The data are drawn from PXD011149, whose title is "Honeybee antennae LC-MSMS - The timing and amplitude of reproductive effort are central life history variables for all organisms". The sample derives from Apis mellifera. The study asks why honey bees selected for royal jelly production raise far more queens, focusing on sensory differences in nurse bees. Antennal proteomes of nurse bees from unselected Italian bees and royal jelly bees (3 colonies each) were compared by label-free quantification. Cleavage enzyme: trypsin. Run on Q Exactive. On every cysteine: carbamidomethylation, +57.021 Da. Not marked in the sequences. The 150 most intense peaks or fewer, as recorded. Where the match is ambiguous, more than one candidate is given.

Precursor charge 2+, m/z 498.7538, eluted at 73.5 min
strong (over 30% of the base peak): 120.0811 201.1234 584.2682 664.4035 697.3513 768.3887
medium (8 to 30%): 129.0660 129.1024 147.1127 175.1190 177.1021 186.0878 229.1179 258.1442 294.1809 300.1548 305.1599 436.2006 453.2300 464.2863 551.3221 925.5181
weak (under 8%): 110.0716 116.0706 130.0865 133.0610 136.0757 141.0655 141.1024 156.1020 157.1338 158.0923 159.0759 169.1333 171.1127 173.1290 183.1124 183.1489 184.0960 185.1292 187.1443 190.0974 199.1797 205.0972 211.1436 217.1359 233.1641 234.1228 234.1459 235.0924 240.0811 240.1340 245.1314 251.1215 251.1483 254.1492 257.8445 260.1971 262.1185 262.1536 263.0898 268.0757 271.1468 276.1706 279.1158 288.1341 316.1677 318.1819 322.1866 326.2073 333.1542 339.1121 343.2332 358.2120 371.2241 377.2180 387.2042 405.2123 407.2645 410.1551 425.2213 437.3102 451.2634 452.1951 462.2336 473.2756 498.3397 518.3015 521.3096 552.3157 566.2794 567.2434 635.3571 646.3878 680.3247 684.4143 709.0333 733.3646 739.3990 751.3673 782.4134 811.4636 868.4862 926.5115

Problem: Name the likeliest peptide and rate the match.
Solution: DIALMMFR
How sure: 0.99

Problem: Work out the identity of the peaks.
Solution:
| m/z | ion |
|---|---|
| 201.1234 | a(2) |
| 768.3887 | y(6) |
| 120.0811 | F immonium |
| 584.2682 | y(4) |
| 697.3513 | y(5) |
| 229.1179 | b(2) |
| 305.1599 | y(2)-NH3 |
| 175.1190 | y(1) |
| 453.2300 | y(3) |
| 300.1548 | b(3) |
| 436.2006 | y(3)-NH3 |
| 316.1677 | internal ALM |
| 157.1338 | internal IA-CO |
| 185.1292 | internal IA |
| 567.2434 | y(4)-NH3 |
| 322.1866 | y(2) |
| 251.1215 | internal MF-CO |
| 158.0923 | y(1)-NH3 |
| 245.1314 | internal LM |
| 263.0898 | internal MM |
| 751.3673 | y(6)-NH3 |
| 235.0924 | internal MM-CO |
| 217.1359 | internal LM-CO |
| 279.1158 | internal MF |
| 680.3247 | y(5)-NH3 |
| 410.1551 | internal MMF |
Likely interfering peptide: AGGFLSGLFK [z=2] - b(2) 129.0660, y(1) 147.1127, b(3) 186.0878, y(2) 294.1809, b(4) 333.1542, y(3) 407.2645, y(4) 464.2863, y(5) 551.3221, y(6) 664.4035, y(8) 868.4862, y(9) 925.5181